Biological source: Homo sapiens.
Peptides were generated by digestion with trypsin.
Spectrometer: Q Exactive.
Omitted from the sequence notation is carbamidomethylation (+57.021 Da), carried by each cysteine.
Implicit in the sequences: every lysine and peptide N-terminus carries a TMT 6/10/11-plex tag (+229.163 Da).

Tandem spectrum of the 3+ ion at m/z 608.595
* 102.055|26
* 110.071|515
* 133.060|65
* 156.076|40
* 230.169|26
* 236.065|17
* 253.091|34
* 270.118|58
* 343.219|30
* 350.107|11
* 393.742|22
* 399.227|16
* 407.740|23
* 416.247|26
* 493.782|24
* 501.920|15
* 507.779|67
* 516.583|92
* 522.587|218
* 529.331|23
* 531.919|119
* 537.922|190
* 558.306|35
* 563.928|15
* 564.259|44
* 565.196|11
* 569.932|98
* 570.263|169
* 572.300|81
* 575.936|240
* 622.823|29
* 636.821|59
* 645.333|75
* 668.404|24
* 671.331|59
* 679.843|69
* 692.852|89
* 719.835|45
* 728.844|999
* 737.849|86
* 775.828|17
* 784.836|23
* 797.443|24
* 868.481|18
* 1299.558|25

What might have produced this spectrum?
WLREAEEES(ph)DHN
Reliability: confident, 99%

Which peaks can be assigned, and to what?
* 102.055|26 [immonium E]
* 110.071|515 [immonium H]
* 133.060|65 [y1]
* 156.076|40 [unassigned]
* 230.169|26 [whole tag]
* 236.065|17 [unassigned]
* 253.091|34 [y2-NH3]
* 270.118|58 [y2]
* 343.219|30 [b3++]
* 350.107|11 [unassigned]
* 393.742|22 [unassigned]
* 399.227|16 [b4-NH3++]
* 407.740|23 [b4++]
* 416.247|26 [b1]
* 493.782|24 [unassigned]
* 501.920|15 [unassigned]
* 507.779|67 [b6++]
* 516.583|92 [unassigned]
* 522.587|218 [unassigned]
* 529.331|23 [b2]
* 531.919|119 [unassigned]
* 537.922|190 [unassigned]
* 558.306|35 [unassigned]
* 563.928|15 [unassigned]
* 564.259|44 [unassigned]
* 565.196|11 [unassigned]
* 569.932|98 [unassigned]
* 570.263|169 [unassigned]
* 572.300|81 [b7++]
* 575.936|240 [parent-H3PO4+++]
* 622.823|29 [unassigned]
* 636.821|59 [b8++]
* 645.333|75 [unassigned]
* 668.404|24 [b3-NH3]
* 671.331|59 [b9-H3PO4++]
* 679.843|69 [unassigned]
* 692.852|89 [unassigned]
* 719.835|45 [unassigned]
* 728.844|999 [b10-H3PO4++]
* 737.849|86 [unassigned]
* 775.828|17 [unassigned]
* 784.836|23 [unassigned]
* 797.443|24 [b4-NH3]
* 868.481|18 [b5-NH3]
* 1299.558|25 [unassigned]

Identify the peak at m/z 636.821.
The ion observed at m/z 636.821 is b8++. It represents the first 8 residues (WLREAEEE), charge 2+.